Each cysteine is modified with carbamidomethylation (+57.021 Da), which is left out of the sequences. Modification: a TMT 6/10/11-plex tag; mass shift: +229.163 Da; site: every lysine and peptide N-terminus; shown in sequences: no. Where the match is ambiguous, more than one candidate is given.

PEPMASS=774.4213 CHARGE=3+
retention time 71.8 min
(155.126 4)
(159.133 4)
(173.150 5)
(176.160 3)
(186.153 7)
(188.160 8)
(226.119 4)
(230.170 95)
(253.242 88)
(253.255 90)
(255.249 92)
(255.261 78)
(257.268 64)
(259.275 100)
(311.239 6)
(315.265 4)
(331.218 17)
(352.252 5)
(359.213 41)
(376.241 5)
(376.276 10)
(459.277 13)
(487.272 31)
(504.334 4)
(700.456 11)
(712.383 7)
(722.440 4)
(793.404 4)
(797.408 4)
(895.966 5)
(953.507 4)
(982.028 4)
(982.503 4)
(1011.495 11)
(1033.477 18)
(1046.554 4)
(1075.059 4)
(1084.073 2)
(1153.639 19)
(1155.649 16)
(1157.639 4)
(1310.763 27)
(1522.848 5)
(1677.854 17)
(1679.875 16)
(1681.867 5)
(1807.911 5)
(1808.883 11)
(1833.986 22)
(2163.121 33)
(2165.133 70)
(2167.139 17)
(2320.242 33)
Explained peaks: 376.276 -> y1, 504.334 -> y2, 700.456 -> y4, 1522.848 -> y9, 982.028 -> y13^2, 359.213 -> b1, 487.272 -> b2, 712.383 -> b4, 1033.477 -> b7, 331.218 -> a1, 459.277 -> a2, 230.170 -> intact tag
Assignment: EQPQSPDACKPVQK with a sodium ion in place of a proton (+21.982 Da); the site is not settled
Estimated confidence: about even, 40%
Close rivals: none
Neutral mass: 2320.242 Da

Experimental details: Sample from Mytilus galloprovincialis. Sample conditions: material: oocytes; multiplexed conditions: seawater control, DMSO 1.5 M, ethylene glycol 1.5 M, each cryoprotectant with flash freezing or monitored slow freezing; fraction: 4. Enzyme used for proteolysis: trypsin. Acquisition was done on LTQ Orbitrap Elite.